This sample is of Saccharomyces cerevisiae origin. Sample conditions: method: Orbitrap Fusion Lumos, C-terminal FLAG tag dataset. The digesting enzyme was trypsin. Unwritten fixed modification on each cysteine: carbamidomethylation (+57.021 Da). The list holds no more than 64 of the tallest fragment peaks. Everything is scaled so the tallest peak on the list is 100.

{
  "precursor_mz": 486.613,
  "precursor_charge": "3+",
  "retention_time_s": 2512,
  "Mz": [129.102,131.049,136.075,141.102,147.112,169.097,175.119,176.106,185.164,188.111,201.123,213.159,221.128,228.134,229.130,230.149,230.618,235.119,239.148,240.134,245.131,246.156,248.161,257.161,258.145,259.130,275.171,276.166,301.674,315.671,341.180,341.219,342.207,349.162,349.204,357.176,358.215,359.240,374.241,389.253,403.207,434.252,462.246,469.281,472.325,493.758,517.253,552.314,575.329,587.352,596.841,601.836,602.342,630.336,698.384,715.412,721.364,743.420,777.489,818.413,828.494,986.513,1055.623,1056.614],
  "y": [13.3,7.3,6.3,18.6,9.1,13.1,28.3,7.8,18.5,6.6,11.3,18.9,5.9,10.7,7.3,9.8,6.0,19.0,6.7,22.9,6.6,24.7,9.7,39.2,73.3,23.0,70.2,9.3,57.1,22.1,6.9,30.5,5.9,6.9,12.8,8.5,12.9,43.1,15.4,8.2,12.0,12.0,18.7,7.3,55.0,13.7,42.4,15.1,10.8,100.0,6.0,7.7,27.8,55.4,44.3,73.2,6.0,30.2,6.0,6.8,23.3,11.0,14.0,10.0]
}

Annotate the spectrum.
mz,ion
141.102,a2
169.097,b2
175.119,y1
228.134,int. GGI
229.130,y2-NH3
230.618,b5++
235.119,int. PH
246.156,y2
259.130,b6++
315.671,b7++
341.219,int. GGIL
349.162,int. PHGG
349.204,y6-H2O++
357.176,int. LQD
359.240,y3
403.207,b4
462.246,int. PHGGI
472.325,y4
493.758,b10++
517.253,b6
575.329,int. PHGGIL
587.352,y5
596.841,y11++
602.342,a7
630.336,b7
698.384,y6-NH3
715.412,y6
743.420,b8
828.494,y7
986.513,b10
1055.623,y10

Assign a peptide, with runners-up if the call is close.
PAPHGGILQDLIAR [99%]

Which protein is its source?
Sulfate adenylyltransferase (MET3, P08536), residues 2 to 15.